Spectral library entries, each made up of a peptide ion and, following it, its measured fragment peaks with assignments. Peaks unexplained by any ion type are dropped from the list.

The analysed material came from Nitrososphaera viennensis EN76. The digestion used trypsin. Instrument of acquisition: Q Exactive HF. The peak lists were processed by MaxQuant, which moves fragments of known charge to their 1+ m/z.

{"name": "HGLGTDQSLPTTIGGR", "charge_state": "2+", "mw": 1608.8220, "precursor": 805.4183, "Mz": [167.093, 175.119, 195.088, 289.161, 290.161, 308.172, 365.193, 402.246, 448.229, 503.293, 563.258, 581.267, 684.369, 701.393, 709.326, 814.478, 881.450, 891.431, 901.510, 909.440, 1012.542, 1029.568, 1144.590, 1245.638, 1302.662, 1415.750, 1472.772, 1609.827], "intensity": [1, 2, 16, 5, 6, 7, 2, 1, 1, 2, 1, 6, 1, 22, 3, 5, 1, 2, 7, 5, 2, 9, 5, 2, 13, 12, 12, 100], "ann": ["a2", "y1", "b2", "y3", "b3-H2O", "b3", "b4", "y4", "b5-H2O", "y5", "b6-H2O", "b6", "y7-NH3", "y7", "b7", "y8", "a9", "b9-H2O", "y9", "b9", "y10-NH3", "y10", "y11", "y12", "y13", "y14", "y15", "precursor"]}
Confidence: 99%

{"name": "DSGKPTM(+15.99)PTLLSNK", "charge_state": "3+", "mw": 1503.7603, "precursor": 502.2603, "Mz": [129.102, 130.086, 147.113, 175.071, 203.066, 261.155, 348.187, 370.167, 461.271, 568.270, 574.354, 586.281, 669.320, 675.404, 715.306, 733.315, 754.444, 772.455, 1099.581, 1117.590], "intensity": [85, 11, 26, 52, 32, 12, 25, 9, 30, 20, 35, 23, 9, 15, 11, 15, 9, 100, 14, 20], "ann": ["y1-H2O", "y1-NH3", "y1", "a2", "b2", "y2", "y3", "b4-H2O", "y4", "b6-H2O", "y5", "b6", "b7-CH4SO", "y6", "b7-H2O", "b7", "y7-H2O", "y7", "y10-H2O", "y10"]}
Confidence: 99%